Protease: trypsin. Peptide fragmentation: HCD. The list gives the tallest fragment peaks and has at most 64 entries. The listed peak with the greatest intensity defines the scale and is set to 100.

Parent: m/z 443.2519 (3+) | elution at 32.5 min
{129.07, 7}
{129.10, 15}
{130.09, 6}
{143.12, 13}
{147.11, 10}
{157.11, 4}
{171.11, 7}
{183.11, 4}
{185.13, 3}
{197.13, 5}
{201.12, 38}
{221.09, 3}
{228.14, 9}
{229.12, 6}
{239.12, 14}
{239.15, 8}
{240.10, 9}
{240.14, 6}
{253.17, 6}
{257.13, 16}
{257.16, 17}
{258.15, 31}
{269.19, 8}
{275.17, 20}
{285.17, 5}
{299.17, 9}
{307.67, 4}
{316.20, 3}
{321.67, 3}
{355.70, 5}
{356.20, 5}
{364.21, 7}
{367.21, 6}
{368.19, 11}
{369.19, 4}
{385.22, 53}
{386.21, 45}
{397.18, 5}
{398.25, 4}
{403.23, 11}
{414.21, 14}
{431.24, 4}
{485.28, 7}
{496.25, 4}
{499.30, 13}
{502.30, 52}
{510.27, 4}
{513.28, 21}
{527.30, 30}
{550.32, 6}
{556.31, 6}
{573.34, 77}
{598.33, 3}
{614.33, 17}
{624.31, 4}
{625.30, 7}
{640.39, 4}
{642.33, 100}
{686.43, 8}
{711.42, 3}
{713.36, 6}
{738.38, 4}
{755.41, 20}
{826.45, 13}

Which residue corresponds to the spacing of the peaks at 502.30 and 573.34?
With a residue mass of 71.04, alanine (A) matches the gap of 71.04.

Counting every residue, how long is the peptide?
11 residues.

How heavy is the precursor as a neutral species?
(m/z − 1.00728) × 3 = 1326.734 Da.

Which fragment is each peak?
129.10 → y1-H2O
130.09 → y1-NH3
143.12 → internal AV-CO
147.11 → y1
171.11 → internal AV
185.13 → internal LA
201.12 → a2
228.14 → internal VQ
229.12 → b2
257.13 → internal QQ
257.16 → y2-H2O
258.15 → y2-NH3
275.17 → y2
299.17 → internal AVQ
321.67 → b5++
356.20 → internal VQQ
367.21 → b3-H2O
368.19 → b3-NH3
385.22 → b3
386.21 → y3-NH3
398.25 → internal LRQ
403.23 → y3
414.21 → internal RQE
485.28 → y4-NH3
496.25 → b4-NH3
502.30 → y4
513.28 → b4
527.30 → b9++
550.32 → y9++
556.31 → y5-NH3
573.34 → y5
614.33 → a5
624.31 → b5-H2O
625.30 → b5-NH3
642.33 → b5
686.43 → y6
738.38 → b6-NH3
755.41 → b6
826.45 → b7

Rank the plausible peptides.
1. DLRQELAVQQK [99%]

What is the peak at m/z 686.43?
The identity of the m/z 686.43 peak is y6: the last 6 residues (LAVQQK), charge 1+.

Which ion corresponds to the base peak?
The peak at m/z 642.33 belongs to b5, i.e. the first 5 residues (DLRQE), charge 1+.

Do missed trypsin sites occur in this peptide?
The number of missed sites is 1: after R3.